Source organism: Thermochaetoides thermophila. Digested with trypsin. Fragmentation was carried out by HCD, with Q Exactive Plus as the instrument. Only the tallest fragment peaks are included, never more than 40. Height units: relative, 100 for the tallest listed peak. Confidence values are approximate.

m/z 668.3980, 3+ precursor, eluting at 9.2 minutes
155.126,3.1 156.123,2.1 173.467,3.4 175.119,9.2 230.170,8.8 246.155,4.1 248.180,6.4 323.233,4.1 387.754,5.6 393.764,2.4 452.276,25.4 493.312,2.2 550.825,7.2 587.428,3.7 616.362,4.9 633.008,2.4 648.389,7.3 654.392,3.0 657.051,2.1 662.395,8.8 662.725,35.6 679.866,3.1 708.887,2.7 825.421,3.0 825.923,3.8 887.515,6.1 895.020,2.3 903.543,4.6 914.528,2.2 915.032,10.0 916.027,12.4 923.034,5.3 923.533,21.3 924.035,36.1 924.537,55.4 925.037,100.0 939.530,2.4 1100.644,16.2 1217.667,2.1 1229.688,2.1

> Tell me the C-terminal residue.
R (arginine).

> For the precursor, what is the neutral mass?
M = (m/z − 1.00728) × 3 = 2002.172 Da.

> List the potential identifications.
- [TMT6plex]-K[TMT6plex]AQAQDEELK[TMT6plex]R [99%]

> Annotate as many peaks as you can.
175.119 → y1
230.170 → whole tag
323.233 → y3^2
387.754 → y4^2
393.764 → b3^2
452.276 → y5^2
493.312 → b5^2
550.825 → b6^2
587.428 → b1
662.395 → p-H2O^3
662.725 → p-NH3^3
679.866 → b8^2
708.887 → y10^2
903.543 → y5
915.032 → b10^2
1100.644 → b6
1217.667 → y8
1229.688 → b7

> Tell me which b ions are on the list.
b1, b3, b5, b6, b7, b8 and b10.

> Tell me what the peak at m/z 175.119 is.
The peak at m/z 175.119 is the ion y1, which here means the last residue (R), charge 1+.

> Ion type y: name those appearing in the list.
y1, y3, y4, y5, y8 and y10.

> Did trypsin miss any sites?
The peptide has 2, after K1 and K10.